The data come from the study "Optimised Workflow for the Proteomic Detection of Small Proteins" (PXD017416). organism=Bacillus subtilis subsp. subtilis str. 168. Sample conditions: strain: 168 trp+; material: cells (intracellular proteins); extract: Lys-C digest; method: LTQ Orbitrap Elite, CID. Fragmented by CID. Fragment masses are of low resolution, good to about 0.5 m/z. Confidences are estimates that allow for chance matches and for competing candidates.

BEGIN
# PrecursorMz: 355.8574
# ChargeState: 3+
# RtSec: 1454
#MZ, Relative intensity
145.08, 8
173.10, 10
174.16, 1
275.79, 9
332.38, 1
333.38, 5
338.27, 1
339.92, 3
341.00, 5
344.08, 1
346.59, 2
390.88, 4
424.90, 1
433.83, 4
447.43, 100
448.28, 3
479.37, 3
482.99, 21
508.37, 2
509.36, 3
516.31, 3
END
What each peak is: y3+ (479.37) | y4++ (275.79) | y5++ (333.38) | y6++ (390.88) | y7++ (447.43) | y8++ (482.99) | b2+ (173.10) | b5+ (516.31) | a2+ (145.08)
Best hit: TALDDAFK(+57.02)K
Confidence: 0.65
Other candidates: TALDDAFKK(+57.02) (confidence 0.05)
Localization is not certain.